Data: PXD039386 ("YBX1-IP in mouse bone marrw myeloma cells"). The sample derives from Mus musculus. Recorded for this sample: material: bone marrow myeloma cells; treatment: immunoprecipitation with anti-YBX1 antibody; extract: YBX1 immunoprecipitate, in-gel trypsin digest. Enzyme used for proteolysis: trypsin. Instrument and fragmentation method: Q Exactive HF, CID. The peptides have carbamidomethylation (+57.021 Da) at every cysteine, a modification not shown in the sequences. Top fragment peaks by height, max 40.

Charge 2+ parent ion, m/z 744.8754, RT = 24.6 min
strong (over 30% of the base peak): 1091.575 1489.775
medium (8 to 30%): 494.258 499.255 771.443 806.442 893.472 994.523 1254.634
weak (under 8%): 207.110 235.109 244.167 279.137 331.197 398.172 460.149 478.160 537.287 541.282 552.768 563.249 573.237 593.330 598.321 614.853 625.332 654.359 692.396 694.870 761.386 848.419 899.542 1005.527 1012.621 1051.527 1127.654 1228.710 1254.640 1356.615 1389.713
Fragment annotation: 244.167: y2+ +PK, 331.197: y3+ +S, 494.258: y4+ +Y, 593.330: y5+ +V, 692.396: y6+ +V, 806.442: y7+ +N, 893.472: y8+ +S, 994.523: y9+ +T, 1091.575: y10+ +P, 1254.634: y11+ +Y, 235.109: b2+ +SF, 398.172: b3+ +Y, 537.287: y10-H2O++, 207.110: a2+, 499.255: PTSNV internal, 598.321: PTSNVV internal
Candidates:
* SFYPTSNVVYSPK | very high
Molecular formula: C70H101N15O21; Theoretical neutral mass: 1487.7296 Da; Precursor error: +4.4 ppm; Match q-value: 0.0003; Source protein: Keratin-associated protein 15-1 (Krtap15-1, Q9QZU5)